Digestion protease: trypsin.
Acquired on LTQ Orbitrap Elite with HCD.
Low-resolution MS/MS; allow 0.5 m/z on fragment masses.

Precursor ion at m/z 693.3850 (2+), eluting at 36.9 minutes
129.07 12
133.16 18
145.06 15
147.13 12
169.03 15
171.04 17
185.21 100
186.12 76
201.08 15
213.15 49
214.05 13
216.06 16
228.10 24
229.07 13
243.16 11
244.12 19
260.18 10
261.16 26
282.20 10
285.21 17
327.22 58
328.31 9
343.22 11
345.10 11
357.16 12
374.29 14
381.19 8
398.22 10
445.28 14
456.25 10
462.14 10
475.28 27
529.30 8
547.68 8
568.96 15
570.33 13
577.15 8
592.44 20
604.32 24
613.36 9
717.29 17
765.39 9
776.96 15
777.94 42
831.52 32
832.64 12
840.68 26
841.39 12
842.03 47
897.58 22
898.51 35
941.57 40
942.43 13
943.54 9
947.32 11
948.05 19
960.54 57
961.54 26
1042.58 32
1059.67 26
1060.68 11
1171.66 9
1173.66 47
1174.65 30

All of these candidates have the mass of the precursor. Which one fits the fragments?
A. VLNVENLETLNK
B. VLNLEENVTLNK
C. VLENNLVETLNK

A, i.e. VLNVENLETLNK.

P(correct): 99%
Interpreted peaks: 147.13 y_1, 261.16 y_2, 374.29 y_3, 475.28 y_4, 604.32 y_5, 717.29 y_6, 831.52 y_7, 960.54 y_8, 1059.67 y_9, 1173.66 y_10, 213.15 b_2, 327.22 b_3, 129.07 y_1-H2O, 243.16 y_2-H2O, 244.12 y_2-NH3, 1042.58 y_9-NH3, 765.39 b_7-NH3, 185.21 a_2, 398.22 a_4, 832.64 y_7 isotope, 961.54 y_8 isotope, 1060.68 y_9 isotope, 1174.65 y_10 isotope